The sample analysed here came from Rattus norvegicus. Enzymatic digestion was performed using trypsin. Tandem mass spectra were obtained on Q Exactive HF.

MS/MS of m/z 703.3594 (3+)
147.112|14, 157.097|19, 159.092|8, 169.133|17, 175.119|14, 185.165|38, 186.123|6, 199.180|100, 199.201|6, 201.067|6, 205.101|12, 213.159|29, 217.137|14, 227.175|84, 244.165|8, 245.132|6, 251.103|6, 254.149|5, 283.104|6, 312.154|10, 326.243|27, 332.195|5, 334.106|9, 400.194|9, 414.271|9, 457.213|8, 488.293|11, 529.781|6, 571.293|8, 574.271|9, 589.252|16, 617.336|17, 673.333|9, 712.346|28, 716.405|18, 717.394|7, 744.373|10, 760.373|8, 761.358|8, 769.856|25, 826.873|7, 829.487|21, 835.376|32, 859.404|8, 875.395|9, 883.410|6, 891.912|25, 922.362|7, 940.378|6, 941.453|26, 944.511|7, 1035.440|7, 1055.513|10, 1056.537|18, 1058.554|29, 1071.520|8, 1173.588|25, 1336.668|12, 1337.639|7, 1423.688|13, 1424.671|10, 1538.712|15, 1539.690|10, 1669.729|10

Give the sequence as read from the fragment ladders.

The precursor has m/z 703.3594 and charge 3+, which gives a neutral mass of 2107.056 Da.

y ions in order from the C-terminus, measured from water plus a proton (19.018):
y1 147.112: +128.094 = K
y3 332.195: +185.083 = possibly A + N, or G + Q (order not shown)
y4 488.293: +156.098 = R
y5 617.336: +129.043 = E
y6 716.405: +99.069 = V
y7 829.487: +113.082 = L/I
y8 944.511: +115.024 = D
y9 1058.554: +114.043 = N
y10 1173.588: +115.034 = D
y12 1423.688: +250.100 = possibly S + Y (order not shown)
y13 1538.712: +115.024 = D
From the final y ion to the full peptide (MH+): 569.35 = an unread stretch

Start at 1.007 (a proton) and follow the b series from the N-terminus:
b2 227.175: +226.168 = maybe L/I + L/I
b3 326.243: +99.068 = V

Joining the ladders at b 326.243 and y 1538.712: 244.12 = possibly F + P, or L/I + M (order not shown)

What the steps support is <gap 226.168>V<gap 244.12>D<gap 250.100>DNDLVER<gap 185.083>K; they leave the rest open. I and L are not distinguished.

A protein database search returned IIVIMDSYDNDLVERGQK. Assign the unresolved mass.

II accounts for the 226.168 gap (calc. 226.168).
IM accounts for the 244.12 gap (calc. 244.125).
SY accounts for the 250.100 gap (calc. 250.095).
GQ accounts for the 185.083 gap (calc. 185.080).
The whole peptide comes to 2107.062 Da, against 2107.056 measured.

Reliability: 99%
Annotated peaks: 147.112 [y1] | 332.195 [y3] | 488.293 [y4] | 617.336 [y5] | 716.405 [y6] | 829.487 [y7] | 944.511 [y8] | 1058.554 [y9] | 529.781 [y9^2] | 1173.588 [y10] | 1423.688 [y12] | 712.346 [y12^2] | 1538.712 [y13] | 769.856 [y13^2] | 1669.729 [y14] | 835.376 [y14^2] | 891.912 [y15^2] | 941.453 [y16^2] | 227.175 [b2] | 326.243 [b3] | 826.873 [y14-17^2] | 883.410 [y15-17^2] | 199.180 [a2] | 185.165 [internal IV-28] | 213.159 [internal IV] | 217.137 [internal IM-28] | 245.132 [internal IM] | 251.103 [internal SY] | 334.106 [internal MDS]